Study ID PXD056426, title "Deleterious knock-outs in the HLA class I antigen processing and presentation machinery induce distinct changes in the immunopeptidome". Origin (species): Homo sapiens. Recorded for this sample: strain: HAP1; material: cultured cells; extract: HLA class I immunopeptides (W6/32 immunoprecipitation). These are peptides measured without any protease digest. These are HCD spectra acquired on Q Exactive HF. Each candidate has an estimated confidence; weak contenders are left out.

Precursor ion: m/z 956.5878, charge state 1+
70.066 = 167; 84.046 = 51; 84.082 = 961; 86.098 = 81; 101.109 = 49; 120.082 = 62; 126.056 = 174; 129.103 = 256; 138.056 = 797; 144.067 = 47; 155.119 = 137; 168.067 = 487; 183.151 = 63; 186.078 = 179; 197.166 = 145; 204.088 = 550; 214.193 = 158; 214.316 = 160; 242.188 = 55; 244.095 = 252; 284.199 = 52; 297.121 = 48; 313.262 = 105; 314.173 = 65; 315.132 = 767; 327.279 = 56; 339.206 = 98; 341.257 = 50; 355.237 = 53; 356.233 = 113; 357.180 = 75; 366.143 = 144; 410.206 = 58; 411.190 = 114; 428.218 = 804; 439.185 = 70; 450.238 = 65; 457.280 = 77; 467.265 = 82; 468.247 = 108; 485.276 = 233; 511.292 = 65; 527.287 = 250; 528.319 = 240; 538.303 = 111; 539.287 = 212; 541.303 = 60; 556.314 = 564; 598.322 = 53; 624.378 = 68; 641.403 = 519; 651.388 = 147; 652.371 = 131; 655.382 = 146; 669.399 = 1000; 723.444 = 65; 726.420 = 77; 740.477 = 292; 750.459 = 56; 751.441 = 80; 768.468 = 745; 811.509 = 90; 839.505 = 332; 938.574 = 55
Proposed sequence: KINEAIVAV
Certainty: near certain, 99%
Monoisotopic mass: 955.5702 Da
Backbone bonds with an ion: 7 of 8
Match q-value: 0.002
Protein match: RNA transcription, translation and transport factor protein (RTRAF, Q9Y224)
Protein positions: 218-226
Measured neutral mass: 955.581 Da
Peak assignments:
70.066 = 167 <?>; 84.046 = 51 <imm. E-H2O>; 84.082 = 961 <imm. K-NH3>; 86.098 = 81 <imm. L/I>; 101.109 = 49 <a(1)>; 120.082 = 62 <?>; 126.056 = 174 <?>; 129.103 = 256 <?>; 138.056 = 797 <?>; 144.067 = 47 <?>; 155.119 = 137 <?>; 168.067 = 487 <?>; 183.151 = 63 <?>; 186.078 = 179 <?>; 197.166 = 145 <?>; 204.088 = 550 <?>; 214.193 = 158 <a(2)>; 214.316 = 160 <?>; 242.188 = 55 <b(2)>; 244.095 = 252 <?>; 284.199 = 52 <int AIV>; 297.121 = 48 <int NEA-H2O>; 313.262 = 105 <?>; 314.173 = 65 <int EAI>; 315.132 = 767 <int NEA>; 327.279 = 56 <?>; 339.206 = 98 <?>; 341.257 = 50 <?>; 355.237 = 53 <int AIVA>; 356.233 = 113 <b(3)>; 357.180 = 75 <int INE>; 366.143 = 144 <?>; 410.206 = 58 <?>; 411.190 = 114 <?>; 428.218 = 804 <int INEA>; 439.185 = 70 <?>; 450.238 = 65 <?>; 457.280 = 77 <a(4)>; 467.265 = 82 <b(4)-H2O>; 468.247 = 108 <b(4)-NH3>; 485.276 = 233 <b(4)>; 511.292 = 65 <?>; 527.287 = 250 <?>; 528.319 = 240 <a(5)>; 538.303 = 111 <b(5)-H2O>; 539.287 = 212 <b(5)-NH3>; 541.303 = 60 <?>; 556.314 = 564 <b(5)>; 598.322 = 53 <?>; 624.378 = 68 <?>; 641.403 = 519 <a(6)>; 651.388 = 147 <b(6)-H2O>; 652.371 = 131 <b(6)-NH3>; 655.382 = 146 <?>; 669.399 = 1000 <b(6)>; 723.444 = 65 <?>; 726.420 = 77 <?>; 740.477 = 292 <a(7)>; 750.459 = 56 <b(7)-H2O>; 751.441 = 80 <b(7)-NH3>; 768.468 = 745 <b(7)>; 811.509 = 90 <a(8)>; 839.505 = 332 <b(8)>; 938.574 = 55 <p-H2O>